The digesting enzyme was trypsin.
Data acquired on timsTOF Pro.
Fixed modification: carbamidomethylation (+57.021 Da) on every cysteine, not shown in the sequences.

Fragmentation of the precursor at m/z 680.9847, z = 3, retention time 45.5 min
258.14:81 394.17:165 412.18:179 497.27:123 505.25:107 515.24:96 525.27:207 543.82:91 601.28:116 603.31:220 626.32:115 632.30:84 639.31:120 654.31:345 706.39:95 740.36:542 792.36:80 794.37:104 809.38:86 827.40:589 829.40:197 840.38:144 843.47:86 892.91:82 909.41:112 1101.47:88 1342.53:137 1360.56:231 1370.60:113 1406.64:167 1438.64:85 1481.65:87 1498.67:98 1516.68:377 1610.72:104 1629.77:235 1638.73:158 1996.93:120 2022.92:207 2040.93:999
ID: [Gln->pyro-Glu]-QDGKIEWCTISHAEQQK (very strong, 99%)
Mods: cyclisation to pyroglutamate on the N-terminus; Error: -2.4 ppm; Matched intensity: 70%; Backbone bonds with an ion: 9 of 16; Observed mass: 2039.932 Da; Stretches of unproven order: Q1-K4, C8-T9, A13-E14, Q15-K17
Peaks accounted for: y2-NH3 258.14, b4-H2O 394.17, b4 412.18, a5 497.27, y4-NH3 515.24, b5 525.27, y10^2 601.28, y5 603.31, b6 654.31, y6 740.36, y7-H2O 809.38, y7 827.40, b7 840.38, b9 1101.47, y11-NH3 1370.60, b12 1438.64, y12-H2O 1498.67, y12 1516.68, a14 1610.72, y13 1629.77, b14 1638.73, precursor 2040.93